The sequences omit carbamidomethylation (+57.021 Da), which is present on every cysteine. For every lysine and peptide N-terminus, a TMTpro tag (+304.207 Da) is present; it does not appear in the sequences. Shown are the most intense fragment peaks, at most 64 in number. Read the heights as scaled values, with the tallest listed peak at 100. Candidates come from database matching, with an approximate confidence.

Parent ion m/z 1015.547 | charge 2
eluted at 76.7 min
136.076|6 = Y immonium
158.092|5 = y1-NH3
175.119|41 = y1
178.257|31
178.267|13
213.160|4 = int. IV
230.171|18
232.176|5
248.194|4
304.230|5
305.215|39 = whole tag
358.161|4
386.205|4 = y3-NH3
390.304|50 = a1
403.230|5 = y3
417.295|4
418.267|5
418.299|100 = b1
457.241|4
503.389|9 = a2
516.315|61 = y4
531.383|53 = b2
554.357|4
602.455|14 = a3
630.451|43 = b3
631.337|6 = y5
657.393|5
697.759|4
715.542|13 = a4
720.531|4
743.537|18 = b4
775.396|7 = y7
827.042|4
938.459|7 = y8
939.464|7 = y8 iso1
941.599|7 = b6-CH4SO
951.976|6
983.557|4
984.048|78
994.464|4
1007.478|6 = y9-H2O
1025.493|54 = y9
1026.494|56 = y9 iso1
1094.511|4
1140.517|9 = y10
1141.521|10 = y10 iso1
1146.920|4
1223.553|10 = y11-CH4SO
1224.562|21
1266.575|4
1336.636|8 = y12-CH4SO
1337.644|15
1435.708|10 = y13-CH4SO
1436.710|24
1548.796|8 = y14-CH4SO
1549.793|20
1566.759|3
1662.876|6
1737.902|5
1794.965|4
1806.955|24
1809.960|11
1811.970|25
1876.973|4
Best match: IIVIM[+15.9949]DSYGSDLVER (0.99)
Modifications: oxidation on M5
Chemical formula: C83[13C]7H149N19[15N]2O29S
Monoisotopic mass: 2029.0726 Da
Backbone bonds with an ion: 12 of 14
Taxon: Mus musculus
Measured neutral mass: 2029.079 Da
Order not fixed by the main ion series: G9-S10, V13-E14

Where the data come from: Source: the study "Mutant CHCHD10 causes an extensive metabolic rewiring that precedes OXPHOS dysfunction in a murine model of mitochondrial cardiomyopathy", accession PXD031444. The origin of the sample is Mus musculus. Recorded for this sample: material: heart. Proteolysis: trypsin. Note that the data were acquired on Orbitrap Fusion Lumos with HCD fragmentation.